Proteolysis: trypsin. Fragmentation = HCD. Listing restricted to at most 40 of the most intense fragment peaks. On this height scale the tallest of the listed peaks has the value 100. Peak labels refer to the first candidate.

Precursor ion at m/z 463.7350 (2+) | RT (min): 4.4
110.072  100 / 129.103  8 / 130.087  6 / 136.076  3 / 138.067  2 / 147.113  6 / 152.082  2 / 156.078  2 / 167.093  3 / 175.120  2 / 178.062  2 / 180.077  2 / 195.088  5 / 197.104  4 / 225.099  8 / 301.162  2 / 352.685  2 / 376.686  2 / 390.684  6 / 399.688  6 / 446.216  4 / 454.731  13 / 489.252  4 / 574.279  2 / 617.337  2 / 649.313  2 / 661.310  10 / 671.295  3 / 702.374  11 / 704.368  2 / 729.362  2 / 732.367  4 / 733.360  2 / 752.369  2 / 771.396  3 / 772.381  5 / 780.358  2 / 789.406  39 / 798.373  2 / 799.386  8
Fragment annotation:
| m/z | ion |
|---|---|
| 147.113 | y1+ +K |
| 489.252 | y5+ |
| 702.374 | y7+ +GR |
| 789.406 | y8+ +S |
| 225.099 | b2+ +HS |
| 649.313 | b7+ |
| 780.358 | b8+ +M |
| 390.684 | b8++ |
| 129.103 | y1-H2O+ |
| 130.087 | y1-NH3+ |
| 771.396 | y8-H2O+ |
| 772.381 | y8-NH3+ |
| 197.104 | a2+ |
| 752.369 | a8+ |
| 454.731 | precursor-H2O++ |
| 301.162 | internal SGR |
| 110.072 | H immonium |
Top hit: HSGRPGGMK (0.99)
Modified residues: none; Calculated monoisotopic mass: 925.4552 Da; Measured neutral mass: 925.455 Da; Order not shown by the fragments: G3-R4, P5-G7